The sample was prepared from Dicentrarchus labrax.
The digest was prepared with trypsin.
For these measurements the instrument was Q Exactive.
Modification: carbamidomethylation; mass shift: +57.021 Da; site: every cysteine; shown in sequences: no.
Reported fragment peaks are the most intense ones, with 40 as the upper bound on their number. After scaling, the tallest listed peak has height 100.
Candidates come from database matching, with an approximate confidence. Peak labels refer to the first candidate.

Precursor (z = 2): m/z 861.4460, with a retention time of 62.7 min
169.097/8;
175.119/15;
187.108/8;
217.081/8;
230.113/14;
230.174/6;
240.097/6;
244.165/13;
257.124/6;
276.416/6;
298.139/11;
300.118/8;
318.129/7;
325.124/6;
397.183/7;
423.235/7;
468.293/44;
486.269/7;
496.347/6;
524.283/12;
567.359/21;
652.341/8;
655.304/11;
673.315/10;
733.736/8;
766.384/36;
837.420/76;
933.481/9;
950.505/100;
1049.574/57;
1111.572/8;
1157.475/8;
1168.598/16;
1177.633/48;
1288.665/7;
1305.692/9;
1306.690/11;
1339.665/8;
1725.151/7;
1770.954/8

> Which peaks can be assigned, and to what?
b2-H2O at 169.10; y1 at 175.12; b2 at 187.11; internal SE at 217.08; internal TQ at 230.11; internal QQ at 257.12; b3-H2O at 298.14; internal SET-H2O at 300.12; internal SET at 318.13; y3 at 423.24; y4 at 524.28; y5 at 652.34; b6-H2O at 655.30; b6 at 673.32; y6 at 766.38; y7 at 837.42; y8-NH3 at 933.48; y8 at 950.51; y9 at 1049.57; y10 at 1177.63; y11-NH3 at 1288.67; y11 at 1305.69; y11 isotope at 1306.69

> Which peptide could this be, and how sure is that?
VSETQQVLANQTTFR
Match probability: 0.99

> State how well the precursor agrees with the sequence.
Since the calculated m/z is 861.4445, the error works out to +1.8 ppm.